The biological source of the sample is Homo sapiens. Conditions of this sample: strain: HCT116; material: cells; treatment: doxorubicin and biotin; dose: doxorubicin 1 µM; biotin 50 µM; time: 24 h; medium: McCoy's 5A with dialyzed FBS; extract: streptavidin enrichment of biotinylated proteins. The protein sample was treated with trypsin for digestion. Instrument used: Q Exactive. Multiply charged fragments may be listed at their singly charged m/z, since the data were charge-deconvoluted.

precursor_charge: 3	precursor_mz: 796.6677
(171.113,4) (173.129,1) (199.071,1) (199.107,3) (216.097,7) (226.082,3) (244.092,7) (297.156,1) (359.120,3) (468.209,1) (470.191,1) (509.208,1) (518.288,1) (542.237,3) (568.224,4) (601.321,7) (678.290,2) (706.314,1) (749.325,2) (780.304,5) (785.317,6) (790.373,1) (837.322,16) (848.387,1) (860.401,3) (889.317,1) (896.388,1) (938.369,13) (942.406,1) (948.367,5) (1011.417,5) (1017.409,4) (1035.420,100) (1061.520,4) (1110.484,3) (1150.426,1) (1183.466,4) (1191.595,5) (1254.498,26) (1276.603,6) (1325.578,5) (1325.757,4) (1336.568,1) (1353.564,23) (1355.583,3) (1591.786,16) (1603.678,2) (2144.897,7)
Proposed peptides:
#1 NEDFAAHPGEDAVPTGPDC[Cysteinyl]QAK (prob. 0.40)
Fragment matches:
ion	m/z
y9	1035.42
b12	1254.50
b13	1353.56
y7	837.32
y8	938.37
a2	216.10
y20	2144.90
b2	244.09
b7	785.32
a13	1325.58
y6	780.30
y9-H2O	1017.41
b11	1183.47
y4	568.22
internal-AV	171.11
internal-PT	199.11
b3	359.12
b2-H2O	226.08
y15	1603.68
internal-PTGPD	468.21
y9-H2O++	509.21